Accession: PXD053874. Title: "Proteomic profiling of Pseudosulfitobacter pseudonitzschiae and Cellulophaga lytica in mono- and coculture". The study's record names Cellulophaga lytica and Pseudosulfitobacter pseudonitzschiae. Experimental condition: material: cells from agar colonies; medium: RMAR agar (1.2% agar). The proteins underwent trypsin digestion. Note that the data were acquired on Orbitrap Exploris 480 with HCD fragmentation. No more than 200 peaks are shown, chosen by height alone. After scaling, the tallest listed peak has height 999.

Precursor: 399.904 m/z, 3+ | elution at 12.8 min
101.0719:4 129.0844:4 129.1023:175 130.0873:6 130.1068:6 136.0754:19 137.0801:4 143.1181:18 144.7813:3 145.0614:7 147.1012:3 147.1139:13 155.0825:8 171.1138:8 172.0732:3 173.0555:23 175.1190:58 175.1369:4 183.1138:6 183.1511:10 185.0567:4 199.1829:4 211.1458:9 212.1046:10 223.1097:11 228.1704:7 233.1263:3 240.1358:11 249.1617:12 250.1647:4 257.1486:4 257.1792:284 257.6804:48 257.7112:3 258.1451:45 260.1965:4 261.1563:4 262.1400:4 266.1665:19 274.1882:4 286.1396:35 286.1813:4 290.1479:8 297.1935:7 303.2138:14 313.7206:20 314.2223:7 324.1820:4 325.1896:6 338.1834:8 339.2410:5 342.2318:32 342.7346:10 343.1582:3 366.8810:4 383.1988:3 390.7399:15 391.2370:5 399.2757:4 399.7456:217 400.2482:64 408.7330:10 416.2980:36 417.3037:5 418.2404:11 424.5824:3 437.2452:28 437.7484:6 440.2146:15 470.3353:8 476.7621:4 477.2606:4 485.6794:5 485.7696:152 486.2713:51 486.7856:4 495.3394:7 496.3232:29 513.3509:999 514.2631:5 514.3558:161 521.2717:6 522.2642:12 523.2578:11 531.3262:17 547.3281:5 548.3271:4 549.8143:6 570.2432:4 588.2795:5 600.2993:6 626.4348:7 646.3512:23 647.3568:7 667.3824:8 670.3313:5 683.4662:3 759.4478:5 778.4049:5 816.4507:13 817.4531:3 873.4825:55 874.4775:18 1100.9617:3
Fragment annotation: {"175.1190": "y1", "290.1479": "y2", "418.2404": "y3", "531.3262": "y4", "266.1665": "y4²⁺", "646.3512": "y5", "759.4478": "y6", "816.4507": "y7", "408.7330": "y7²⁺", "873.4825": "y8", "437.2452": "y8²⁺", "485.7696": "y9²⁺", "324.1820": "y9³⁺", "549.8143": "y10²⁺", "366.8810": "y10³⁺", "228.1704": "b2", "667.3824": "b7", "390.7399": "b8²⁺", "476.7621": "y9-H2O²⁺", "477.2606": "y9-NH3²⁺", "211.1458": "b2-NH3", "183.1138": "b4-NH3²⁺", "325.1896": "b7-H2O²⁺", "437.7484": "y8²⁺ 13C", "486.2713": "y9²⁺ 13C", "647.3568": "y5 13C", "817.4531": "y7 13C"}
First choice: VKPGGLDLKDR - 0.99
Modified residues: none
Explained intensity: 17%
Backbone bonds with an ion: 10 of 10
From protein: Small ribosomal subunit protein uS5 (rpsE, F0RF09)
Taxon: Cellulophaga lytica
Observed mass: 1196.690 Da
Cleavage: one end was not made by the enzyme